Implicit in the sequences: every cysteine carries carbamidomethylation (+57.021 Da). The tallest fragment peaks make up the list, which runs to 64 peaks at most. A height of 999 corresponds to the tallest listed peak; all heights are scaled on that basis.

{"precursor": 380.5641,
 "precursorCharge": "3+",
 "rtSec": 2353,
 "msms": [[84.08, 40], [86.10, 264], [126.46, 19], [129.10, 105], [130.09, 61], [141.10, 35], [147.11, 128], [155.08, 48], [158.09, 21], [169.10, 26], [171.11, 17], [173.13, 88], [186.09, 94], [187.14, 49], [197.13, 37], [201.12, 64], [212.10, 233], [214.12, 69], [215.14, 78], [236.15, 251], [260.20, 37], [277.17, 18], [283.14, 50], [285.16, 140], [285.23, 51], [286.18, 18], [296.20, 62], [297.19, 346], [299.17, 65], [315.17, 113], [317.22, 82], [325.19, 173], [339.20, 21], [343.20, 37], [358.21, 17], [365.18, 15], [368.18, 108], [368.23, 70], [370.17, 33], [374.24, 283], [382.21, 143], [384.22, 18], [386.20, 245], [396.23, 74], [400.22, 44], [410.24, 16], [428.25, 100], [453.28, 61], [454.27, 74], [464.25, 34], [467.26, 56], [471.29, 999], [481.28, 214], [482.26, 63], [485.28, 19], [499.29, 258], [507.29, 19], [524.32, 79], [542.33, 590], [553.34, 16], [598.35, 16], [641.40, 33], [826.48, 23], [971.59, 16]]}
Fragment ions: 147.11: y1 +K | 260.20: y2 +I | 317.22: y3 +G | 374.24: y4 +G | 471.29: y5 +P | 236.15: y5^2+ | 542.33: y6 +A | 641.40: y7 +V | 826.48: y9 +NA | 215.14: b2 +IT | 428.25: b4 +VN | 499.29: b5 +A | 598.35: b6 +V | 129.10: y1-H2O | 130.09: y1-NH3 | 454.27: y5-NH3 | 197.13: b2-H2O | 296.20: b3-H2O | 410.24: b4-H2O | 481.28: b5-H2O | 482.26: b5-NH3 | 187.14: a2 | 141.10: AP-CO internal | 155.08: PG internal | 158.09: NA-CO internal | 169.10: AP internal | 171.11: AV internal | 173.13: TV-CO internal | 186.09: NA internal | 201.12: TV internal | 212.10: PGG internal | 214.12: VN internal | 283.14: APGG internal | 285.16: VNA internal | 315.17: TVN internal | 325.19: VAPG internal | 339.20: AVAP internal | 384.22: VNAV internal | 386.20: TVNA internal | 84.08: imm K-NH3 | 86.10: imm L/I
Leading candidate: ITVNAVAPGGIK
Posterior probability: 99%
Mods: none
Molecular formula: C51H90N14O15
Calculated monoisotopic mass: 1138.6710 Da
Matched intensity: 80%
Bond coverage: 10 of 11
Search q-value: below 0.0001
Precursor neutral mass: 1138.670 Da
Residues the ladder does not order: I1-T2

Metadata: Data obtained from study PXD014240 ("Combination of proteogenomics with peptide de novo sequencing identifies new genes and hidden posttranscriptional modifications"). Sample species: Sordaria macrospora. Conditions of this sample: strain: R19027 (wild type); genotype: wild type; genome: PRJNA391581; material: mycelium; time: 7 days; medium: BMM liquid medium; method: trypsin digestion, pH 8. Digestion of the proteins employed trypsin.